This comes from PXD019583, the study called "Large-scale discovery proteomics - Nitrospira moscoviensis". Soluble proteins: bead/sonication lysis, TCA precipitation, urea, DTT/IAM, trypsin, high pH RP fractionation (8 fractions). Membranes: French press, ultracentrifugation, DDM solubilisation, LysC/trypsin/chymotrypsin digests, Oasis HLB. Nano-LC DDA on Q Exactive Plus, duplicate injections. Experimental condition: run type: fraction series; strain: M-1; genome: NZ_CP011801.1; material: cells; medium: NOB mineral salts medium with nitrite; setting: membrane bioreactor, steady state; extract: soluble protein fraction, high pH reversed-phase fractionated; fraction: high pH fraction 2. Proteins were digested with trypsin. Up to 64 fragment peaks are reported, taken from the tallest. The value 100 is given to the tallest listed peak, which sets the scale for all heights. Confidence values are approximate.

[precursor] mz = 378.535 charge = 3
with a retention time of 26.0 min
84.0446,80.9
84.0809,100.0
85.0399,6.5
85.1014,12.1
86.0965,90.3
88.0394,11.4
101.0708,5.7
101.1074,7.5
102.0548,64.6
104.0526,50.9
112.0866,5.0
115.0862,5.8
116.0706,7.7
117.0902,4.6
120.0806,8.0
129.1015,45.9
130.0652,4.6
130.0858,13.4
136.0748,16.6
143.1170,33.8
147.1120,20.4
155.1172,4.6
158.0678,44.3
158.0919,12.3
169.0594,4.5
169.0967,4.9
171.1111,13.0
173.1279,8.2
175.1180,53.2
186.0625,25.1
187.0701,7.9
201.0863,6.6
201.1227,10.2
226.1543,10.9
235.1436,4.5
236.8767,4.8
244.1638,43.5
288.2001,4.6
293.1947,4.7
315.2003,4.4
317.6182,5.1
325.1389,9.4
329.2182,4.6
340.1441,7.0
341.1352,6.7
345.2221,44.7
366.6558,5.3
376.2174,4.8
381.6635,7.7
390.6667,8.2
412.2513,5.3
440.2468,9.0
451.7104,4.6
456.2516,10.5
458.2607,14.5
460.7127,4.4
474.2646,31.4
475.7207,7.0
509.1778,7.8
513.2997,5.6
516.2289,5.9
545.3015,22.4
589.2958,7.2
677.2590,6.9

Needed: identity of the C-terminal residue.
R (arginine).

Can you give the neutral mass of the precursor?
Using (m/z − 1.00728) × 3, the mass is 1132.583 Da.

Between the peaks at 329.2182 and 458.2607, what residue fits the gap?
Gap 129.0425: glutamate (E), residue mass 129.0426.

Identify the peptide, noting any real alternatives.
- KSIEMAEGLR | near certain

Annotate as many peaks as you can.
  84.0809 K-NH3 immonium
  86.0965 L/I immonium
  84.0446 E-H2O immonium
  102.0548 E immonium
  175.1180 y1
  104.0526 M immonium
  345.2221 y3
  474.2646 y4
  545.3015 y5
  458.2607 b4
  158.0919 y1-NH3
  456.2516 y4-H2O
  440.2468 b4-H2O
  101.1074 a1
  589.2958 b5
  112.0866 R-NH3 immonium
  329.2182 b3
  288.2001 y2

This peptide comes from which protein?
Uncharacterized protein (NITMOv2_3620, A0A0K2GHC3), residues 69 to 78.

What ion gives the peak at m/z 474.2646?
The ion y4 gives the peak at m/z 474.2646; it corresponds to the last 4 residues (EGLR), charge 1+.